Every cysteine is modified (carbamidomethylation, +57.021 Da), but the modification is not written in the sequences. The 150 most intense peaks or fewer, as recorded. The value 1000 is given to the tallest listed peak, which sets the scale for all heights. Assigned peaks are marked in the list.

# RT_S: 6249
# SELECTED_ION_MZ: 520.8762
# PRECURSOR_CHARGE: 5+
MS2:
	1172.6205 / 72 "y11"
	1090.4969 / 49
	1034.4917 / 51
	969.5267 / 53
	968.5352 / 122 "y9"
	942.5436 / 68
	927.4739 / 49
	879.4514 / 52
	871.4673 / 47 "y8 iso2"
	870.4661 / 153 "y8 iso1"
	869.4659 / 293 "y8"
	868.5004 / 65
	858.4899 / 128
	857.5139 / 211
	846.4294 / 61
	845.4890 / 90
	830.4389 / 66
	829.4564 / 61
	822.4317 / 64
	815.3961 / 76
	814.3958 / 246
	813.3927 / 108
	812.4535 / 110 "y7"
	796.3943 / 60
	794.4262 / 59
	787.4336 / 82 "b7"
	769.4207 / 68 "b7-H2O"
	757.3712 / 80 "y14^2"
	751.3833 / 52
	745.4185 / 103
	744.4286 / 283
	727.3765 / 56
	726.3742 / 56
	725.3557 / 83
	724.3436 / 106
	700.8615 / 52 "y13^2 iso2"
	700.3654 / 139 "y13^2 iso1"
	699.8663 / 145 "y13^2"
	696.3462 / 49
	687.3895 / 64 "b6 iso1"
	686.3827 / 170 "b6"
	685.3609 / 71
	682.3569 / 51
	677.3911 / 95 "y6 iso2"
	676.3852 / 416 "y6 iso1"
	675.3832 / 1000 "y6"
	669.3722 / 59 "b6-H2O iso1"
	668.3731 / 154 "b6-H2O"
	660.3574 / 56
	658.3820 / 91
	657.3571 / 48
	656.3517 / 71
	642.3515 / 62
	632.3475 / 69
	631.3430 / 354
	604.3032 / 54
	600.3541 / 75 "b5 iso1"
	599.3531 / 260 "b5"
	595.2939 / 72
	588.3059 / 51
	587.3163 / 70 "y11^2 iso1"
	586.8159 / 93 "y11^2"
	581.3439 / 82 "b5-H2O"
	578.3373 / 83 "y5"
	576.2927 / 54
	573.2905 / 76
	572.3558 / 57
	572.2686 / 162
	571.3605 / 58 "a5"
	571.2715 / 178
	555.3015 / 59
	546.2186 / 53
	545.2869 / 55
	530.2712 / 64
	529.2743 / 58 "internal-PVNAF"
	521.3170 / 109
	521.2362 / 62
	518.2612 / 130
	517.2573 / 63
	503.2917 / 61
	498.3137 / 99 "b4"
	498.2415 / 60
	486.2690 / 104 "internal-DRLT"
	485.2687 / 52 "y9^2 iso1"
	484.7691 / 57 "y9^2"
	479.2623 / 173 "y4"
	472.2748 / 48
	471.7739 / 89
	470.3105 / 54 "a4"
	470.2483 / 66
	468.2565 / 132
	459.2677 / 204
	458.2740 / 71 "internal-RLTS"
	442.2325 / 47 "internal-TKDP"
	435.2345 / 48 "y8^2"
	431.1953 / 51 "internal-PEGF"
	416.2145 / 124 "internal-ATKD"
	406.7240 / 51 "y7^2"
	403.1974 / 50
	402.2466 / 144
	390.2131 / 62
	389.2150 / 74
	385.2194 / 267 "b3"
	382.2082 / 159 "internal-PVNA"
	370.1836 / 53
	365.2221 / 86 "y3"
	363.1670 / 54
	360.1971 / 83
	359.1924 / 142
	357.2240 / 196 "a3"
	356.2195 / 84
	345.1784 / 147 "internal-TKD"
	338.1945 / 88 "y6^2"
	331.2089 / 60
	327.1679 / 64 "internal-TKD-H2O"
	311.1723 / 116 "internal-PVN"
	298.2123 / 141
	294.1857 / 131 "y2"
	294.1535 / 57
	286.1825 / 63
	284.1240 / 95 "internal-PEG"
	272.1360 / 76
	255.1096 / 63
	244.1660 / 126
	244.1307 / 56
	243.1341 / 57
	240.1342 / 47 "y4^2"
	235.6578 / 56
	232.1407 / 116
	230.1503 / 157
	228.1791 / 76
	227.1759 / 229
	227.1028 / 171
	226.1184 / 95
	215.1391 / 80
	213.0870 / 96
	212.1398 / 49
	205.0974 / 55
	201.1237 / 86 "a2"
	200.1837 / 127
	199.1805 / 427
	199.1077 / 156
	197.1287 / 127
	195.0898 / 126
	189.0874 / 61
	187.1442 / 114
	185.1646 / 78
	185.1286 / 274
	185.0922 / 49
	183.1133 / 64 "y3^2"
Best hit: LDRLTSTATKDPEGFVGHPVNAFK [99%]
PTMs: none
Share of listed intensity explained: 41%
Cleavages seen: 16 of 23
Species: Homo sapiens
Stretches of unproven order: L1-R3, A8-K10, P12-E13, G14-F15, F23-K24

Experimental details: Sample from Homo sapiens. Experimental condition: material: cell line; strain: OVCAR5. The protease here was trypsin. Fragmentation = HCD.